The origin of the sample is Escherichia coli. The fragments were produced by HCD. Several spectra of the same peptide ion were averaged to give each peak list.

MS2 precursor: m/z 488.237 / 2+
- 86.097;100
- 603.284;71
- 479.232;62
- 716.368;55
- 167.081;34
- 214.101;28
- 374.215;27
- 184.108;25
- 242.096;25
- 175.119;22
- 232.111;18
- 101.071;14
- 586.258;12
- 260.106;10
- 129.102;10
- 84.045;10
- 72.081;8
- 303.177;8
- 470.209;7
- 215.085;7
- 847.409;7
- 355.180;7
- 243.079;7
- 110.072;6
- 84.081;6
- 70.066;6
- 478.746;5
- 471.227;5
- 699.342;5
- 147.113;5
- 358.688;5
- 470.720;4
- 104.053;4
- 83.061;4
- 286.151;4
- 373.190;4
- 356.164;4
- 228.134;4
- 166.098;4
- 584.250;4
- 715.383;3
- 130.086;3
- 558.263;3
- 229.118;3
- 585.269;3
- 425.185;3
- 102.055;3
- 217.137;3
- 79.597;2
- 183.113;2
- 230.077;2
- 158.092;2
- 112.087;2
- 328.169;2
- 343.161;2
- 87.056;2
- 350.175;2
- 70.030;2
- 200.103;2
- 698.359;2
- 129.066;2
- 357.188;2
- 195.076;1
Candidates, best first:
1) QMLNN[Deamidated]AQR 0.70
2) QMLN[Deamidated]NAQR 0.30
Same sequence; the site is what is uncertain.
From protein: D-tagatose-1,6-bisphosphate aldolase subunit GatY (gatY, P0C8J6) | Species: Escherichia coli
Peaks accounted for (top candidate):
ion	m/z
imm. Q-NH3	84.05
imm. L/I	86.10
imm. N	87.06
a1	101.07
imm. M	104.05
imm. R-NH3	112.09
y1-NH3	158.09
y1	175.12
internal AQ	200.10
internal LN	228.13
internal NN[Deamidated]	230.08
a2	232.11
b2-H2O	242.10
b2-NH3	243.08
b2	260.11
y2-NH3	286.15
y2	303.18
internal LNN[Deamidated]	343.16
y6-NH3^2	350.18
b3-H2O	355.18
b3-NH3	356.16
y3-NH3	357.19
y6^2	358.69
b3	373.19
y3	374.22
b4-NH3	470.21
y4-H2O	471.23
prec-H2O^2	479.23
b5-H2O	584.25
y5-NH3	586.26
y5	603.28
y6-NH3	699.34
y6	716.37
y7	847.41